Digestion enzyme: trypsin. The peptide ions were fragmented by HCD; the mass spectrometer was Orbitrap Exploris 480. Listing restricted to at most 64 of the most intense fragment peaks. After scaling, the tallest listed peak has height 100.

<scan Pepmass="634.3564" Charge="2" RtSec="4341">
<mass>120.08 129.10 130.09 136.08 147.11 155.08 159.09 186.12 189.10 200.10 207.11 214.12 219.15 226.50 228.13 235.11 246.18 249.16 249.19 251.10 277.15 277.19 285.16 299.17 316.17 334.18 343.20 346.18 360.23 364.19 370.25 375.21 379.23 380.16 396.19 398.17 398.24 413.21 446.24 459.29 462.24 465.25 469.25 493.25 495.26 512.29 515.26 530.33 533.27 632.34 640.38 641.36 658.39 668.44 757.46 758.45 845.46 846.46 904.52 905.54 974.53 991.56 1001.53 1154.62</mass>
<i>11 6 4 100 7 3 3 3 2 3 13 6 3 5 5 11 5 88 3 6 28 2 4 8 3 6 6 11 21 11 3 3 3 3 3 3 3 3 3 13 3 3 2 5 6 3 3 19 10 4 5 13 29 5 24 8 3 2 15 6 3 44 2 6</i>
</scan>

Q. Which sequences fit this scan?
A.
  LYSFVQAVNVK	0.99

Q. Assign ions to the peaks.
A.
imm F 120.08
y1-H2O 129.10
y1-NH3 130.09
imm Y 136.08
y1 147.11
int. VN-CO 186.12
int. QA 200.10
int. SF-CO 207.11
int. VN 214.12
int. VQ 228.13
int. SF 235.11
y2 246.18
a2 249.16
int. YS 251.10
b2 277.15
int. AVN 285.16
int. VQA 299.17
int. SFV-H2O 316.17
int. SFV 334.18
y3-NH3 343.20
b3-H2O 346.18
y3 360.23
b3 364.19
int. FVQ 375.21
y7++ 379.23
int. YSF-H2O 380.16
int. YSF 398.17
int. VQAV 398.24
int. FVQA 446.24
y4 459.29
b4-H2O 493.25
y5 530.33
y6-NH3 641.36
y6 658.39
y7 757.46
y9-NH3 974.53
y9 991.56
y10 1154.62

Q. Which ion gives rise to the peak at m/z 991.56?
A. m/z 991.56 is identified as y9, representing the last 9 residues (SFVQAVNVK), charge 1+.